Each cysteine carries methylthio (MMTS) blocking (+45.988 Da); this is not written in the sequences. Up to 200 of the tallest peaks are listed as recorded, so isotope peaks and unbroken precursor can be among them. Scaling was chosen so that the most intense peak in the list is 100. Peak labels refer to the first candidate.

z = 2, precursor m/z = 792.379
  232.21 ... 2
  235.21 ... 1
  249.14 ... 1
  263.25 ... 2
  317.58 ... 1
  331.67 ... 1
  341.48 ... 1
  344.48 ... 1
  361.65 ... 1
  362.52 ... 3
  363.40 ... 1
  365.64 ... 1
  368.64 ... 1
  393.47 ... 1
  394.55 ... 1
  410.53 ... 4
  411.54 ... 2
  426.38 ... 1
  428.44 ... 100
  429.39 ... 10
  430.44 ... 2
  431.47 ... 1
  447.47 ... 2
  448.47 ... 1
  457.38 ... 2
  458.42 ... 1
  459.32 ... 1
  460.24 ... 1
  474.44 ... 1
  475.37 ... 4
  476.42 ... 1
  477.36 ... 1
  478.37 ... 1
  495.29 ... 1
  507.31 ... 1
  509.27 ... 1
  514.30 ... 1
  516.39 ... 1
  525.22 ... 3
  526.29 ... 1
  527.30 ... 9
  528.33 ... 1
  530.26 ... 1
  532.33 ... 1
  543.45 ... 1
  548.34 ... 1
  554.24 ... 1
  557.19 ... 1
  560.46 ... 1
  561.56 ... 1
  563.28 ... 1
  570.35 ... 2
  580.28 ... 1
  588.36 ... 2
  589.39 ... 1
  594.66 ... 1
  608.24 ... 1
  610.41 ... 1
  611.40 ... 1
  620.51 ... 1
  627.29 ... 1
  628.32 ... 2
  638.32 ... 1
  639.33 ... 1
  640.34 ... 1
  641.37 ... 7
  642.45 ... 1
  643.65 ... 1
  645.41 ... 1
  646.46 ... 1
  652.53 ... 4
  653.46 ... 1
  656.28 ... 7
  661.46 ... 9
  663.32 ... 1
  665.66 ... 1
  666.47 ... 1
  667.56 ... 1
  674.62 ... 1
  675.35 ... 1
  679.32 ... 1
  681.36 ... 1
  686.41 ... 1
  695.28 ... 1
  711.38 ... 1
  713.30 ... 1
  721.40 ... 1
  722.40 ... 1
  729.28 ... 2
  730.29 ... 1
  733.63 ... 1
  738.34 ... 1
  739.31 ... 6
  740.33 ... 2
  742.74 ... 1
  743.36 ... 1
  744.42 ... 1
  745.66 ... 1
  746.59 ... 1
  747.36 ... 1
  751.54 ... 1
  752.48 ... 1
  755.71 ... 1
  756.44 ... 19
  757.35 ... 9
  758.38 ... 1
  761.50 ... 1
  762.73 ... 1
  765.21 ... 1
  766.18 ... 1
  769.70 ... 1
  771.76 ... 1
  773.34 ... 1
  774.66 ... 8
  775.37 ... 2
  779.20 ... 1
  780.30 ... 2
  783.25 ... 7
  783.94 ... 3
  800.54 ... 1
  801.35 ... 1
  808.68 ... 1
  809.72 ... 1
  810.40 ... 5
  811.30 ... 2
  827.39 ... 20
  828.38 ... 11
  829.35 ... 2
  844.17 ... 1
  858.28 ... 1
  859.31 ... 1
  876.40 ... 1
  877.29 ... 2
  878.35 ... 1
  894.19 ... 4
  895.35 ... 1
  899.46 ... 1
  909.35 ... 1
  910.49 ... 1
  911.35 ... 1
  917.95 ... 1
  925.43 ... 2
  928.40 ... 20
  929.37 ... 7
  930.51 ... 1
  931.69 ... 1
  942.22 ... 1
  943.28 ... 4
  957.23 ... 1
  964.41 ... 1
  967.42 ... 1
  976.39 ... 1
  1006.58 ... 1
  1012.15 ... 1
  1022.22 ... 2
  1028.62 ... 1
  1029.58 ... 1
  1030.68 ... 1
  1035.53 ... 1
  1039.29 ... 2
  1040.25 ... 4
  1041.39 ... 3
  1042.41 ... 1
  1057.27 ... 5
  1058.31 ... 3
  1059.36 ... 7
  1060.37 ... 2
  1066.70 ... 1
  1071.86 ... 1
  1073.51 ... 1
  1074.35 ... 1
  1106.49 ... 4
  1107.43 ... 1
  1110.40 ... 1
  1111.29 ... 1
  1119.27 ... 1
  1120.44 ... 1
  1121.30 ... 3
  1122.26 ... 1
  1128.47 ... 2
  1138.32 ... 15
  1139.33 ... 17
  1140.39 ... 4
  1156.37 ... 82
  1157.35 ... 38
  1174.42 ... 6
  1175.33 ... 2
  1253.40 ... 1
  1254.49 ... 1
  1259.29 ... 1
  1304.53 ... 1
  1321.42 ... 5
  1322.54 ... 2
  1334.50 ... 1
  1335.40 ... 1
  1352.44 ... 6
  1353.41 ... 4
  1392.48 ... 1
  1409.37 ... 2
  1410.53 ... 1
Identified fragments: y(4) at 428.44, b(10) at 1156.37, b(10) M+1 at 1157.35, y(9) at 928.40, y(8) at 827.39, y(7) at 756.44, b(10)-NH3 at 1139.33, b(10)-H2O at 1138.32, y(4) M+1 at 429.39, y(5) at 527.30, y(12)++ at 661.46, y(6) at 641.37, prec-H2O++ at 783.25, y(10) at 1059.36, b(5) at 656.28, y(9) M+1 at 929.37, y(11) at 1174.42, b(12) at 1352.44, b(9) at 1057.27, y(12) at 1321.42, b(9)-NH3 at 1040.25, b(10)-NH3 M+1 at 1140.39, b(12) M+1 at 1353.41, b(8) at 943.28, b(4) at 525.22, b(9) M+1 at 1058.31, a(5) at 628.32, y(11) M+1 at 1175.33, y(12) M+1 at 1322.54, y(10) M+1 at 1060.37, y(6) M+1 at 642.45, y(5) M+1 at 528.33, b(4) M+1 at 526.29
Peptide candidates:
#1 VYFDMTADNVPVGR - 99%
Modifications: none
Formula: C70H106N18O22S
Share of listed intensity explained: 67%
Bonds covered: 10 of 13
Precursor neutral mass: 1582.743 Da
Order taken from the database: V1-Y2, P11-V12, G13-R14

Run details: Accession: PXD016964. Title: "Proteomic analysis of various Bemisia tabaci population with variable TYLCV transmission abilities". This sample is of Bemisia tabaci origin. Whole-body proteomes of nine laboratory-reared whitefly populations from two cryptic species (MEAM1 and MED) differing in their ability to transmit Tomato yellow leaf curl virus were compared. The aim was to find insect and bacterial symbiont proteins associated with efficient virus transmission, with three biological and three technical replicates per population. Experimental condition: material: whole adult insects; medium: cotton seedlings. The digestion used trypsin. The experiment used LTQ Orbitrap Velos as its mass spectrometer. Low-resolution MS/MS; allow 0.5 m/z on fragment masses.